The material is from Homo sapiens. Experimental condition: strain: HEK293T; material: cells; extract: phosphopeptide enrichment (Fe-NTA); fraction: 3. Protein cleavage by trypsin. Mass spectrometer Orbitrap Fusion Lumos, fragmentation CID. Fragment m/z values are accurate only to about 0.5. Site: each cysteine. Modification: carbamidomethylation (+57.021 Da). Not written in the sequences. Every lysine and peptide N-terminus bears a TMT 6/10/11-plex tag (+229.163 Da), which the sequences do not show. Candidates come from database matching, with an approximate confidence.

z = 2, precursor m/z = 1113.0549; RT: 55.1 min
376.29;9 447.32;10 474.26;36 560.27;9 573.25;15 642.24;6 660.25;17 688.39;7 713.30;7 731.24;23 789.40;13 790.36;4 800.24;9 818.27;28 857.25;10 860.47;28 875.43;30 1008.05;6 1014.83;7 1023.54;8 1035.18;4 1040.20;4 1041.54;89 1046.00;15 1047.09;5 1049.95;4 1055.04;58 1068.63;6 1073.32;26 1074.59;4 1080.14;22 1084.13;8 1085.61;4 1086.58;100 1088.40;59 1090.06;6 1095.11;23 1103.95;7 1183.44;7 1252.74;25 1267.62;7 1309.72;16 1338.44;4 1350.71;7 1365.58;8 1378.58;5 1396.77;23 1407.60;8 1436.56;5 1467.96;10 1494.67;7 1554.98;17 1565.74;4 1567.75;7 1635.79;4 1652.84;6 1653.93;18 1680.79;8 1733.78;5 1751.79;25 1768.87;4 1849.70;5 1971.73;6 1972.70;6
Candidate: EDVSASGPS[Phospho]PEATQLAK
Confidence in the match: 99%
Mods: phosphorylation on S9
Formula: C86[13C]8H156N21[15N]2O36P
Calculated monoisotopic mass: 2224.1030 Da
Cleavages seen: 13 of 16
Protein match: Msx2-interacting protein (SPEN, Q96T58)
Residues the ladder does not order: E1-D2, P8-S9, P10-E11
Annotation: 376.29 is y1; 447.32 is y2; 474.26 is b2; 560.27 is y3; 573.25 is b3; 642.24 is b4-18; 660.25 is b4; 688.39 is y4; 713.30 is b5-18; 731.24 is b5; 789.40 is y5; 800.24 is b6-18; 818.27 is b6; 857.25 is b7-18; 860.47 is y6; 875.43 is b7; 1041.54 is b9-98; 1068.63 is y8-18; 1086.58 is y8; 1103.95 is prec-18^2; 1252.74 is y10-98; 1267.62 is b11-98; 1309.72 is y11-98; 1338.44 is b12-98; 1350.71 is y10; 1365.58 is b11; 1396.77 is y12-98; 1407.60 is y11; 1436.56 is b12; 1494.67 is y12; 1565.74 is y13; 1567.75 is b14-98; 1635.79 is y14-17; 1652.84 is y14; 1653.93 is y15-98; 1680.79 is b15-98; 1733.78 is y15-18; 1751.79 is y15 or b16-98; 1768.87 is y16-98; 1849.70 is b16